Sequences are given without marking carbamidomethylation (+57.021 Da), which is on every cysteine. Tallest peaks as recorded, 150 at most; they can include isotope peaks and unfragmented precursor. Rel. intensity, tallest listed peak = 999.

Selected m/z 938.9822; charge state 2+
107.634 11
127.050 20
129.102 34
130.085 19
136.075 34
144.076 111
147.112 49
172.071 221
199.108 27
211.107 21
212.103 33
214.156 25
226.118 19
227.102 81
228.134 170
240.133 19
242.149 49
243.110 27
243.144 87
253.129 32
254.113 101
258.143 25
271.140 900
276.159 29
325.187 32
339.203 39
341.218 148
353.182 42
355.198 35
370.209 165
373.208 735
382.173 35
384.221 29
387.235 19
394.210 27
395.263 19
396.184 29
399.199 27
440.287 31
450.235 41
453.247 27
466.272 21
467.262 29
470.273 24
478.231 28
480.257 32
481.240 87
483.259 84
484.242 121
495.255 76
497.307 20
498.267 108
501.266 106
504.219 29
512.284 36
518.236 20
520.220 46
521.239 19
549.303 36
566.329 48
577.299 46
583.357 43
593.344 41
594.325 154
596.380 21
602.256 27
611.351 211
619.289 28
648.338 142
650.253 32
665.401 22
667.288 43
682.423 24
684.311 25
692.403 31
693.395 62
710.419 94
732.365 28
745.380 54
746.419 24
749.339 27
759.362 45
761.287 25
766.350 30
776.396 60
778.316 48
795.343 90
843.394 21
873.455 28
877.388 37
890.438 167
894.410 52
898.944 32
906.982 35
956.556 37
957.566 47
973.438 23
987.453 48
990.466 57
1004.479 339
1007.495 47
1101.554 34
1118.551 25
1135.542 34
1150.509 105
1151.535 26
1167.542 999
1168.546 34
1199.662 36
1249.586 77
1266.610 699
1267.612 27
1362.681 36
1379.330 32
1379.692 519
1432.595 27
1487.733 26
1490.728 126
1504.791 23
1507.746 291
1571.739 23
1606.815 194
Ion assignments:
129.102: y1-H2O
130.085: y1-NH3
136.075: immonium Y
144.076: a2
147.112: y1
172.071: b2
199.108: PE-CO internal
214.156: QL-CO internal
226.118: QP internal
227.102: PE internal
228.134: VQ internal
242.149: QL internal
243.110: NQ internal
243.144: a3
253.129: b3-H2O
254.113: b3-NH3
258.143: y2-H2O
271.140: b3
276.159: y2
341.218: VQL internal
353.182: b4-NH3
355.198: y3-H2O
370.209: b4
373.208: y3
384.221: GVVQ internal
440.287: VVQL internal
470.273: a5
480.257: b5-H2O
481.240: b5-NH3
483.259: y4-H2O
484.242: y4-NH3
498.267: b5
501.266: y4
504.219: NNQF internal
518.236: NQFQ internal
583.357: a6
593.344: b6-H2O
594.325: b6-NH3
611.351: b6
648.338: y5
682.423: a7
692.403: b7-H2O
693.395: b7-NH3
710.419: b7
745.380: y12-H2O²⁺
759.362: y6-NH3
776.396: y6
873.455: y15-NH3²⁺
890.438: y7
987.453: y8-NH3
1004.479: y8
1150.509: y9-NH3
1167.542: y9
1168.546: y9 isotope
1249.586: y10-NH3
1266.610: y10
1267.612: y10 isotope
1379.692: y11
1487.733: b13-NH3
1490.728: y12-NH3
1507.746: y12
1606.815: y13
Top candidate: NGVVQLVYNNQFQPEK
Estimated probability: 0.99
Next best: none in contention
Molecular formula: C84H129N23O26 | Calculated mass: 1875.9479 Da | Precursor error: +1.0 ppm | Share of listed intensity explained: 81% | Bonds covered: 14 of 15 | From protein: Peroxiredoxin Q, chloroplastic (KIW84_040684, A0A9D5AKE0) | Location: 196-211 | Species: Pisum sativum | Observed mass: 1875.950 Da

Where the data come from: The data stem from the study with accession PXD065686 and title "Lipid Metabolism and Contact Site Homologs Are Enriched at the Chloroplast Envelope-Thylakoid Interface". The material is from Lathyrus oleraceus. Proteins were digested with trypsin. Recorded on Orbitrap Eclipse.